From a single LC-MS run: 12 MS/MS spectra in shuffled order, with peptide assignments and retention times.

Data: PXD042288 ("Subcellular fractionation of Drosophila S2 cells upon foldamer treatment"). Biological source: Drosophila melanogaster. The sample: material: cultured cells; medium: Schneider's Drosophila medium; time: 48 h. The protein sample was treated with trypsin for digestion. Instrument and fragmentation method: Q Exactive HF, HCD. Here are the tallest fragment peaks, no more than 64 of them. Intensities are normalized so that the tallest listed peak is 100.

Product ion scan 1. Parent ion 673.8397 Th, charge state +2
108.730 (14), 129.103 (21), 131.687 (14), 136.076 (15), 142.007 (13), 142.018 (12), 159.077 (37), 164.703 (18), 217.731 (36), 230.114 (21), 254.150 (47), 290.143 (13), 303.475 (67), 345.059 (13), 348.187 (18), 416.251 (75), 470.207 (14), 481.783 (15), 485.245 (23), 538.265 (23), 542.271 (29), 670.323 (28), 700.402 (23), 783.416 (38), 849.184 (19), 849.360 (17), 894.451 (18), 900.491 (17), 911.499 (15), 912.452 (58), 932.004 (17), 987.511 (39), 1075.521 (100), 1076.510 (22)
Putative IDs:
1) GTIYELQGHSNK (99%)
Fragment ions:
129.103 → y1-H2O
136.076 → immonium Y
159.077 → b2
254.150 → b3-H2O
348.187 → y3
485.245 → y4
538.265 → y9 2+
542.271 → y5
670.323 → y6
783.416 → y7
894.451 → y8-H2O
912.452 → y8
1075.521 → y9
Recorded at 29.6 min

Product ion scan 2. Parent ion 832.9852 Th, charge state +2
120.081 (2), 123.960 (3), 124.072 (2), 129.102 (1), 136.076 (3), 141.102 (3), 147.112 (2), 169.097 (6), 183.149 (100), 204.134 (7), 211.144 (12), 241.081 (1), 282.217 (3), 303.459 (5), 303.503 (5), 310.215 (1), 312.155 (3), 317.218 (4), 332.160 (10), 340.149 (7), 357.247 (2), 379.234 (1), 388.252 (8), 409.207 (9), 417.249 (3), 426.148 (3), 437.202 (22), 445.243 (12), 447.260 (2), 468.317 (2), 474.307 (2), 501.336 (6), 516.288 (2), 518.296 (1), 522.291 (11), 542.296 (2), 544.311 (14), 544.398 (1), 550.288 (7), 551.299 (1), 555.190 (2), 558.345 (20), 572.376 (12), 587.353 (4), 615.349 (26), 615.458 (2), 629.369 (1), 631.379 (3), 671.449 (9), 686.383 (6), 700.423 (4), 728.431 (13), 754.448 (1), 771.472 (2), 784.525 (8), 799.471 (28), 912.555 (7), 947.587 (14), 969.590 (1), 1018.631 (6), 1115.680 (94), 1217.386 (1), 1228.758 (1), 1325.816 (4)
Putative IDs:
1) [Gln->pyro-Glu]-QEVPIPAYLVAIAIGK (99%)
Fragment ions:
129.102 → y1-H2O
136.076 → immonium Y
141.102 → internal PA-CO
147.112 → y1
169.097 → internal PA
183.149 → internal PI-CO
204.134 → y2
211.144 → internal PI
241.081 → b2
312.155 → a3
317.218 → y3
332.160 → internal PAY
340.149 → b3
379.234 → internal PIPA
388.252 → y4
409.207 → a4
437.202 → b4
445.243 → internal IPAY
447.260 → internal AYLV
474.307 → y9 2+
501.336 → y5
522.291 → a5
542.296 → internal PIPAY
544.311 → internal PAYLV
550.288 → b5
558.345 → y11 2+
572.376 → y6
615.349 → internal PAYLVA
671.449 → y7
784.525 → y8
947.587 → y9
1018.631 → y10
1115.680 → y11
1228.758 → y12
1325.816 → y13
Recorded at 65.3 min

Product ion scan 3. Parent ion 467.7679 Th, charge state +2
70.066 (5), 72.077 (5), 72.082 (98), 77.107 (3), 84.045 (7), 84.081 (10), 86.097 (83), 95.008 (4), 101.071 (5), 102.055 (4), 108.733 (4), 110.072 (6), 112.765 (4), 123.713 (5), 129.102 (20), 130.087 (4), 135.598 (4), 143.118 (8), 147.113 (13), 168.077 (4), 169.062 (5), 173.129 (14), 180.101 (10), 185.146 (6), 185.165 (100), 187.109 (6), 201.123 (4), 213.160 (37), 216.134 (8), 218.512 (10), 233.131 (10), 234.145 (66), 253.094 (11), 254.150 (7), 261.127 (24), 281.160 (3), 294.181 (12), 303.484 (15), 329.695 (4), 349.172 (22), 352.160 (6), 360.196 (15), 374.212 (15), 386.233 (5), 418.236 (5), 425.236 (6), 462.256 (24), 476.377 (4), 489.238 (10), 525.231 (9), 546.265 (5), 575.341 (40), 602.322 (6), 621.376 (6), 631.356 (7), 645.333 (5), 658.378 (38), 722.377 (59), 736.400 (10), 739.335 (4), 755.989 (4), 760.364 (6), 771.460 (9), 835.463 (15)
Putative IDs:
1) VLM[Oxidation]ILDSK (99%)
Fragment ions:
72.082 → immonium V
84.081 → immonium K-NH3
86.097 → immonium L/I
129.102 → y1-H2O
130.087 → y1-NH3
147.113 → y1
185.165 → a2
213.160 → b2
216.134 → y2-H2O
233.131 → internal LM[Oxidation]-CO
234.145 → y2
261.127 → internal LM[Oxidation]
349.172 → y3
360.196 → b3
374.212 → internal LM[Oxidation]I
386.233 → y7-CH4SO 2+
418.236 → y7 2+
462.256 → y4
489.238 → internal M[Oxidation]ILD
575.341 → y5
658.378 → y6-CH4SO
722.377 → y6
771.460 → y7-CH4SO
835.463 → y7
Recorded at 41.2 min

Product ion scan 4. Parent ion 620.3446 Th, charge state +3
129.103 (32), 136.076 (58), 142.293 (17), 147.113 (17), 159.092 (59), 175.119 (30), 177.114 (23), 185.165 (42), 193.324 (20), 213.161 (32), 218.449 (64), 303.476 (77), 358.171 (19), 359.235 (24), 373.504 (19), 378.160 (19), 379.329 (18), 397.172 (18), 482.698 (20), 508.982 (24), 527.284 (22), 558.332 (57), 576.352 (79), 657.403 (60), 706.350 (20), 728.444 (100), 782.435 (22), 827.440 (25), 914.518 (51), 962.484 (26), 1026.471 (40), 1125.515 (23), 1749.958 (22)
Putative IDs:
1) QADVILAAYWAVQAALR (99%)
Fragment ions:
136.076 → immonium Y
159.092 → immonium W
175.119 → y1
185.165 → internal VI-CO
213.161 → internal VI
359.235 → y3
397.172 → b4-NH3
527.284 → b5
558.332 → y5
657.403 → y6
728.444 → y7
782.435 → b8
914.518 → y8
Recorded at 64.9 min

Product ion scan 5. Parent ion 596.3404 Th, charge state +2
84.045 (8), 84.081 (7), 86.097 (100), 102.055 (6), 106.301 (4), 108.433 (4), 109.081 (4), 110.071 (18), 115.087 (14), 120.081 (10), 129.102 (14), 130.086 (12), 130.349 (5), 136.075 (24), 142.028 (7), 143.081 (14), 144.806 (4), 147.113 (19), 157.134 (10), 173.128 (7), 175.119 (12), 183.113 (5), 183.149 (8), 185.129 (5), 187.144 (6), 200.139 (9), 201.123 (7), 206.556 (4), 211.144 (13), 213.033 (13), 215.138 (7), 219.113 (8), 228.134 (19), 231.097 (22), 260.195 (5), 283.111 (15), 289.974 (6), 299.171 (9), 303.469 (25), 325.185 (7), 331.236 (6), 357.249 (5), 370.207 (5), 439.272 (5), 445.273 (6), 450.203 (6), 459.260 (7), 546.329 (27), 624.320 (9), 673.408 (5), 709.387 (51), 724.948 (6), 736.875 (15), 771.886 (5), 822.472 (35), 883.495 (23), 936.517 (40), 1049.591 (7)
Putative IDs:
1) AALNLYTNALK (99%)
Fragment ions:
84.081 → immonium K-NH3
86.097 → immonium L/I
115.087 → a2
129.102 → y1-H2O
130.086 → y1-NH3
136.075 → immonium Y
143.081 → b2
147.113 → y1
157.134 → internal AL-CO
185.129 → internal AL
200.139 → internal LN-CO
228.134 → internal LN
260.195 → y2
299.171 → internal ALN
331.236 → y3
370.207 → b4
445.273 → y4
546.329 → y5
709.387 → y6
822.472 → y7
936.517 → y8
1049.591 → y9
Recorded at 47.1 min

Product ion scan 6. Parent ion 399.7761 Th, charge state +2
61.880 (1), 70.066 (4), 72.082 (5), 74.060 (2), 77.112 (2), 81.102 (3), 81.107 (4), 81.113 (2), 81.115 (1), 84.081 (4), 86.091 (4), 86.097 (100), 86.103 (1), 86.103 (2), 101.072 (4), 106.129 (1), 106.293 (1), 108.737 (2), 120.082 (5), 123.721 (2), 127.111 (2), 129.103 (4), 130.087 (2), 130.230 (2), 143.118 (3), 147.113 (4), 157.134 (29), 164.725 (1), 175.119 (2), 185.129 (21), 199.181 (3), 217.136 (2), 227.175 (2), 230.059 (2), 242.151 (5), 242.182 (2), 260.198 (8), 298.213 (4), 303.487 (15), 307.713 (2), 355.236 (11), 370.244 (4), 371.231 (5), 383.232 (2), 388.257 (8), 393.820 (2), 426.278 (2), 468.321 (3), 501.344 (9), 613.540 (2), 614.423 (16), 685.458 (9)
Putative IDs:
1) LALLQLK (99%)
Fragment ions:
84.081 → immonium K-NH3
86.097 → immonium L/I
101.072 → immonium Q
129.103 → y1-H2O
130.087 → y1-NH3
147.113 → y1
157.134 → a2
185.129 → b2
199.181 → internal LL-CO
227.175 → internal LL
242.151 → internal LQ
260.198 → y2
298.213 → b3
307.713 → y5 2+
355.236 → internal LLQ
370.244 → y3-H2O
371.231 → y3-NH3
388.257 → y3
468.321 → internal LLQL
501.344 → y4
614.423 → y5
685.458 → y6
Recorded at 48.9 min

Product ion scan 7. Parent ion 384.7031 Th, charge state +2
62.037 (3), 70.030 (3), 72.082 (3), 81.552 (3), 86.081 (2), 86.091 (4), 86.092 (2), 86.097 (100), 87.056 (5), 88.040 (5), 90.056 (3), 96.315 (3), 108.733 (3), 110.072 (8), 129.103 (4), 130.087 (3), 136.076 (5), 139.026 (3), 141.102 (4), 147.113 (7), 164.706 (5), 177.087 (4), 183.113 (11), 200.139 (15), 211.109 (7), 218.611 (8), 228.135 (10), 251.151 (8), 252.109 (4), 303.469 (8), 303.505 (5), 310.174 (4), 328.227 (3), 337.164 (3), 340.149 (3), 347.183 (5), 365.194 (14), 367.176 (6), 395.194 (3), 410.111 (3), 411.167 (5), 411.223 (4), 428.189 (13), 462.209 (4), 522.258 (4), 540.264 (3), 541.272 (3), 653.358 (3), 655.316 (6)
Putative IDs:
1) LNIHNSA (98%)
Fragment ions:
86.097 → immonium L/I
87.056 → immonium N
90.056 → y1
110.072 → immonium H
177.087 → y2
200.139 → a2
211.109 → b2-NH3
228.135 → b2
251.151 → internal IH
252.109 → internal HN
365.194 → internal NIH
411.167 → y4-NH3
428.189 → y4
541.272 → y5
655.316 → y6
Recorded at 25.7 min

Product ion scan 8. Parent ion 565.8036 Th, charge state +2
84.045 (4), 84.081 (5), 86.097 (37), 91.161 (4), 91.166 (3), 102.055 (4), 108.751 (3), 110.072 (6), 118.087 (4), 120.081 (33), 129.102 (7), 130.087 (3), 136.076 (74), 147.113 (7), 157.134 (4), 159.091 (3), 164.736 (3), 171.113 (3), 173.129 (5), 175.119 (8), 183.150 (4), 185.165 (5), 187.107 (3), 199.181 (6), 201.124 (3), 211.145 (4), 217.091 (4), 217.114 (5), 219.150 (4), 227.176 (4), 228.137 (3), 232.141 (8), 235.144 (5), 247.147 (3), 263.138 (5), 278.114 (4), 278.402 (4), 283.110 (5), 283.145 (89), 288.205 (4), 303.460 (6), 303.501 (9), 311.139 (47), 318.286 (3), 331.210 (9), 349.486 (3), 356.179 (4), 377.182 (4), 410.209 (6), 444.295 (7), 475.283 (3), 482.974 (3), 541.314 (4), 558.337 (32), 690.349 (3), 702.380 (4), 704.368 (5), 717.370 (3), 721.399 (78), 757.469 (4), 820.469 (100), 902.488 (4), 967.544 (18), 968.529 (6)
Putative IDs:
1) YFVYNIVGR (99%)
Fragment ions:
86.097 → immonium L/I
120.081 → immonium F
136.076 → immonium Y
175.119 → y1
219.150 → internal FV-CO
228.137 → internal NI
232.141 → y2
235.144 → internal VY-CO
247.147 → internal FV
263.138 → internal VY
278.114 → internal YN
283.145 → a2
311.139 → b2
331.210 → y3
377.182 → internal VYN
410.209 → b3
444.295 → y4
541.314 → y5-NH3
558.337 → y5
704.368 → y6-NH3
721.399 → y6
820.469 → y7
967.544 → y8
Recorded at 50.2 min

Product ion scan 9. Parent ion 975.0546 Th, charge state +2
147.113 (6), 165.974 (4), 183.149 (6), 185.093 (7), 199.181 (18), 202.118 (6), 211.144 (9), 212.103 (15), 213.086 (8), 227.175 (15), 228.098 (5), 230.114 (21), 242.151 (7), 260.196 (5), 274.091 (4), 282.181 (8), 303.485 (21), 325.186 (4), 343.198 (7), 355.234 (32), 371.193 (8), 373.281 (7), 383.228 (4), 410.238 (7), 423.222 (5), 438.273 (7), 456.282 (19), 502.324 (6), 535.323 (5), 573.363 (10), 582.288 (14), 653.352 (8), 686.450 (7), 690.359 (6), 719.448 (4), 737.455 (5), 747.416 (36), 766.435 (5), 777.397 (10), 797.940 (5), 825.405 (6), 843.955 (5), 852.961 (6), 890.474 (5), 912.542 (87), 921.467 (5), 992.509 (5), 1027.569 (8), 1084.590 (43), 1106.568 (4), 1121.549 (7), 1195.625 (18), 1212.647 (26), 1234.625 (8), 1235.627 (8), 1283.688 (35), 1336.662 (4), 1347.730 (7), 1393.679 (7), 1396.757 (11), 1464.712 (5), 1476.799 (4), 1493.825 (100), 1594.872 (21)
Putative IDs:
1) LLQTPLAQGDPELAELIK (99%)
Fragment ions:
147.113 → y1
183.149 → internal PL-CO
185.093 → internal DP-CO
199.181 → a2
202.118 → internal QT-CO
211.144 → internal PL
212.103 → internal QT-H2O
213.086 → internal DP
227.175 → b2
230.114 → internal QT
242.151 → internal LQ
260.196 → y2
282.181 → internal PLA
325.186 → internal LQT-H2O
343.198 → internal LQT
355.234 → b3
373.281 → y3
383.228 → internal TPLA
410.238 → internal PLAQ
438.273 → b4-H2O
456.282 → b4
502.324 → y4
535.323 → b5-H2O
573.363 → y5
582.288 → internal PLAQGD
653.352 → internal PELAEL
686.450 → y6
719.448 → b7-H2O
737.455 → b7
747.416 → y14 2+
797.940 → y15 2+
852.961 → y16-H2O 2+
912.542 → y8
1027.569 → y9
1084.590 → y10
1195.625 → y11-NH3
1212.647 → y11
1283.688 → y12
1476.799 → y14-NH3
1493.825 → y14
1594.872 → y15
Recorded at 61.5 min

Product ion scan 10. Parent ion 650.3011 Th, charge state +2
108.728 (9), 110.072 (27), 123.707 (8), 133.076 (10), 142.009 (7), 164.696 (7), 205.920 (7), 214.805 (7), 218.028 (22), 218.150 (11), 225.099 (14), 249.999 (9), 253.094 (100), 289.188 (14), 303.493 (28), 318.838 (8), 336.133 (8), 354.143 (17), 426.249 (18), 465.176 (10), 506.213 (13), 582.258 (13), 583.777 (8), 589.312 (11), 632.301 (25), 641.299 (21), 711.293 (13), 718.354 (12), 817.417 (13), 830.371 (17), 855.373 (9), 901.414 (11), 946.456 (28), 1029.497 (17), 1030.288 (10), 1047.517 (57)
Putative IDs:
1) DHTEVEYHAAK (99%)
Fragment ions:
110.072 → immonium H
218.150 → y2
225.099 → a2
253.094 → b2
289.188 → y3
336.133 → b3-H2O
354.143 → b3
426.249 → y4
465.176 → b4-H2O
506.213 → b8 2+
582.258 → b5
583.777 → y10-H2O 2+
589.312 → y5
641.299 → p-H2O 2+
711.293 → b6
718.354 → y6
817.417 → y7
946.456 → y8
1029.497 → y9-H2O
1047.517 → y9
Recorded at 23.1 min

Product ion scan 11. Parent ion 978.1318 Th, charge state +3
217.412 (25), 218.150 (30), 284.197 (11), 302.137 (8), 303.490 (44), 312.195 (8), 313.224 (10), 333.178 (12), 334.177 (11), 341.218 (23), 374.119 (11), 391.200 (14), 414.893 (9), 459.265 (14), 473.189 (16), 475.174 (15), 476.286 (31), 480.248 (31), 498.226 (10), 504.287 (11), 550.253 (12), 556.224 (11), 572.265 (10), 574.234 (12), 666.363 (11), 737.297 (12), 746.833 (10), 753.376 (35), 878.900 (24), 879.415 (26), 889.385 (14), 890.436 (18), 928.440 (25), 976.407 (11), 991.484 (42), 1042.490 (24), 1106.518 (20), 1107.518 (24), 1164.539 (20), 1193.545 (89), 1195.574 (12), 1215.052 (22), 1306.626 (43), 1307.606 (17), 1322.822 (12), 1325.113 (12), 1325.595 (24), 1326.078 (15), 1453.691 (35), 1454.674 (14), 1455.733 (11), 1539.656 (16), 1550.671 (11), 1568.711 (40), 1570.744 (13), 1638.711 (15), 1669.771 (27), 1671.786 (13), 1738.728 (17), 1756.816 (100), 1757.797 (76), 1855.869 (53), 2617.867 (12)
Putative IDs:
1) GILGYTDEEVVSTDFLSDTHSSVFDAK (99%)
Fragment ions:
218.150 → y2
284.197 → b3
313.224 → a4
333.178 → y3
334.177 → internal LGY
341.218 → b4
374.119 → internal DEE
473.189 → internal DEEV
476.286 → a5
480.248 → y4
504.287 → b5
753.376 → y7
878.900 → y16 2+
890.436 → y8
928.440 → y17 2+
991.484 → y9
1042.490 → y19 2+
1106.518 → y10
1107.518 → y10 13C
1164.539 → y21 2+
1193.545 → y11
1215.052 → y22 2+
1306.626 → y12
1325.113 → y24 2+
1453.691 → y13
1568.711 → y14
1669.771 → y15
1756.816 → y16
1855.869 → y17
Recorded at 61.8 min

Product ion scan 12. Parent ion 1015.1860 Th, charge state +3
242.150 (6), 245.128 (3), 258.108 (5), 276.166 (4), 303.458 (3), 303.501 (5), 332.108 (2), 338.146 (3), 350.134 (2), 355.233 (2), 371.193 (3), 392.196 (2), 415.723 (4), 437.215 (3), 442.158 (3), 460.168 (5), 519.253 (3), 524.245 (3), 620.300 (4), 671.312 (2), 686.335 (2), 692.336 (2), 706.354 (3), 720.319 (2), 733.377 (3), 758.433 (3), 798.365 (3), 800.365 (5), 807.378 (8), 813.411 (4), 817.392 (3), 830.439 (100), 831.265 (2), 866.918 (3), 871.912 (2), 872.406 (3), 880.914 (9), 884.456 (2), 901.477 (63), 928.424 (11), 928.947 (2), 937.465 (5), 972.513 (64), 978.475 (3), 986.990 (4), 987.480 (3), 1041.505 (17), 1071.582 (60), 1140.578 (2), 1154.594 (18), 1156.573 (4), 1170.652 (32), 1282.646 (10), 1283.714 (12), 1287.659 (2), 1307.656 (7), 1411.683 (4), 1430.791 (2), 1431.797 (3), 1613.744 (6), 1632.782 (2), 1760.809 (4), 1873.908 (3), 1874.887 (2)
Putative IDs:
1) AEHVSFEQLLQESDFLVVAAPLTNETR (99%)
Fragment ions:
242.150 → internal QL
258.108 → internal EQ
276.166 → y2
332.108 → internal ESD
338.146 → b3
350.134 → internal SDF
355.233 → internal QLL
371.193 → internal EQL
415.723 → y7 2+
437.215 → b4
460.168 → internal QESD
519.253 → y4
524.245 → b5
620.300 → y5
671.312 → b6
706.354 → b12 2+
733.377 → y6
798.365 → b14-H2O 2+
800.365 → b7
807.378 → b14 2+
813.411 → y7-NH3
830.439 → y7
871.912 → b15-H2O 2+
872.406 → b15-NH3 2+
880.914 → b15 2+
884.456 → y8-NH3
901.477 → y8
928.424 → b8
928.947 → b16-NH3 2+
937.465 → b16 2+
972.513 → y9
978.475 → b17-NH3 2+
986.990 → b17 2+
1041.505 → b9
1071.582 → y10
1154.594 → b10
1170.652 → y11
1282.646 → b11
1283.714 → y12
1411.683 → b12
1430.791 → y13
1431.797 → y13 13C
1613.744 → b14
1760.809 → b15
1873.908 → b16
Recorded at 64.4 min